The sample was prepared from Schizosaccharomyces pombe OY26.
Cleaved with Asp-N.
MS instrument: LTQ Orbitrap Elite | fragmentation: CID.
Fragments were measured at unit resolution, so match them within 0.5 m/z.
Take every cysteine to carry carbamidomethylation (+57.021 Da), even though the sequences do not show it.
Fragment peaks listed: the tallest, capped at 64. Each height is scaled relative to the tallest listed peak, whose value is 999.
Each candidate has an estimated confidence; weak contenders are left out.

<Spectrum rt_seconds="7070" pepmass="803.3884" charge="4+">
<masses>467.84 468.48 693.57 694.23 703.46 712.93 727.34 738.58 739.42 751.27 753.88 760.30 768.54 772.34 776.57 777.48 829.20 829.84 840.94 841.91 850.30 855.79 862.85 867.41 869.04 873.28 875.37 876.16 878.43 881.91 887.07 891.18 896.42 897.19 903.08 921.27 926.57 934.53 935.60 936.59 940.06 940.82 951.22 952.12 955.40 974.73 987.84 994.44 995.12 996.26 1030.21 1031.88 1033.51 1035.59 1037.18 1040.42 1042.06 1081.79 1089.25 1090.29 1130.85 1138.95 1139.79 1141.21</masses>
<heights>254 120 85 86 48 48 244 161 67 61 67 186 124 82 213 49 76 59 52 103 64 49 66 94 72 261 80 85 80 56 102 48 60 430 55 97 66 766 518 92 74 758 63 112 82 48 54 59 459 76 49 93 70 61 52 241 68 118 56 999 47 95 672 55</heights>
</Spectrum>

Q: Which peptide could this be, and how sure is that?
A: DNYMAMAYEKLMEDGTSKVVPVFETITK
Assignment confidence: very strong

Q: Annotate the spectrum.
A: 934.53 (y8), 940.82 (y17^2+), 935.60 (y8 isotope), 467.84 (y8^2+), 1040.42 (b18^2+), 738.58 (y6), 1138.95 (b20^2+), 1033.51 (y9), 739.42 (y6 isotope), 881.91 (b15^2+)

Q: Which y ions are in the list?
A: y6, y8, y9 and y17.

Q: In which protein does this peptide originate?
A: Fatty acid synthase subunit beta (fas1, Q9UUG0), residues 1750 to 1777.